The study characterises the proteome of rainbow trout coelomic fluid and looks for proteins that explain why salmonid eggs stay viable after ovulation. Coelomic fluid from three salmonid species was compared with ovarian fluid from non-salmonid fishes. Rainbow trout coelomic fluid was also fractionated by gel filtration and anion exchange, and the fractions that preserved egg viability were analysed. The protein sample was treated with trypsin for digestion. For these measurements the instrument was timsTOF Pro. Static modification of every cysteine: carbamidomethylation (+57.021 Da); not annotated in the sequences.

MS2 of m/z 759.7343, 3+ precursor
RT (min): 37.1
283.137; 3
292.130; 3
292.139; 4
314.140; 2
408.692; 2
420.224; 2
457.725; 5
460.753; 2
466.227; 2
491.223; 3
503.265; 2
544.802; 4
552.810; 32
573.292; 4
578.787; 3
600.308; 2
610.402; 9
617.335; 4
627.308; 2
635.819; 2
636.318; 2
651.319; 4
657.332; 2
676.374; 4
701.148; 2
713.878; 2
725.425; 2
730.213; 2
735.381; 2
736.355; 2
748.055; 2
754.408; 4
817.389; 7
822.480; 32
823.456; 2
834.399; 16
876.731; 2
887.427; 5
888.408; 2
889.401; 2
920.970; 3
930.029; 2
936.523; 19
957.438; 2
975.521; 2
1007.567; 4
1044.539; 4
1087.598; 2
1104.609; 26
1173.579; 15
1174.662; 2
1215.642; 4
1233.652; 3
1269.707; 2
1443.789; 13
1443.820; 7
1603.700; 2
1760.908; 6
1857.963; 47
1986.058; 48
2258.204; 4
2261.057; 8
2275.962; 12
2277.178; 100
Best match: YQKPDTTPLEPANPDRPPIK (high)
Calculated mass: 2276.1801 Da; Error: +0.4 ppm; Explained intensity: 80%; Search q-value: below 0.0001; Residues the ladder does not order: Y1-Q2, R16-K20
Peak labels: int PAN = 283.14, b2 = 292.13, b7-H2O²⁺ = 408.69, b3 = 420.22, b8²⁺ = 466.23, y10²⁺ = 552.81, b10-NH3²⁺ = 578.79, y5 = 610.40, y11²⁺ = 617.34, b11-NH3²⁺ = 627.31, b11²⁺ = 635.82, b11²⁺+i = 636.32, int PANPDR = 651.32, int PDRPPI = 676.37, y13-NH3²⁺ = 713.88, y6 = 725.43, y7 = 822.48, y15²⁺ = 823.46, b7 = 834.40, y17-NH3²⁺ = 920.97, y8 = 936.52, y9 = 1007.57, b9 = 1044.54, y10-NH3 = 1087.60, y10 = 1104.61, b10 = 1173.58, y11-H2O = 1215.64, y11 = 1233.65, y13 = 1443.79, y16 = 1760.91, y17 = 1857.96, y18 = 1986.06, p = 2277.18